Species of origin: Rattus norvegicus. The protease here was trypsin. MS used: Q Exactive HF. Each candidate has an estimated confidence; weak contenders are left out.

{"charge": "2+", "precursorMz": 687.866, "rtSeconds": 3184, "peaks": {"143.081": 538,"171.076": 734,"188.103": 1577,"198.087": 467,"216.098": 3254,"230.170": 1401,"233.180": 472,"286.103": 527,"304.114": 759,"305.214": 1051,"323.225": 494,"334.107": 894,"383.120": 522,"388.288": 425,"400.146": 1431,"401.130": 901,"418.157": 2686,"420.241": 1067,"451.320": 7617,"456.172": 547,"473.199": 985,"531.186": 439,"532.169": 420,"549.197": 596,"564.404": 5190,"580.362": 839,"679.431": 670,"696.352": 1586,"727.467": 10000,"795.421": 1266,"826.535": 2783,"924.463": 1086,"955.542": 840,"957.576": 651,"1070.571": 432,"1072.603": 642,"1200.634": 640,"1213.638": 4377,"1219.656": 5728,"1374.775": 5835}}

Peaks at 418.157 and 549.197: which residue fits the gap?
Between the peaks lies a gap of 131.040, matching methionine (M), for which the residue mass is 131.040.

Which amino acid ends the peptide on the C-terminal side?
Lysine (K).

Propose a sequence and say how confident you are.
1. NTSDMVYLK[+304.2071]: firm

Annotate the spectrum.
188.10 is a2 | 198.09 is b2-H2O | 216.10 is b2 | 286.10 is b3-NH3 | 304.11 is int(TSD) | 305.21 is intact tag | 334.11 is int(SDM) | 400.15 is b4-H2O | 401.13 is b4-NH3 | 418.16 is b4 | 451.32 is y1 | 531.19 is b5-H2O | 532.17 is b5-NH3 | 549.20 is b5 | 564.40 is y2 | 727.47 is y3 | 826.54 is y4 | 957.58 is y5 | 1072.60 is y6

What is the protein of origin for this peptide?
Disks large homolog 3 (Dlg3, Q62936), residues 318 to 326.

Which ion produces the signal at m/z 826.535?
That peak, m/z 826.535, is y4: the last 4 residues (VYLK), charge 1+.

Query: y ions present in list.
y1, y2, y3, y4, y5 and y6.

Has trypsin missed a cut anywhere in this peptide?
Missed sites: 0.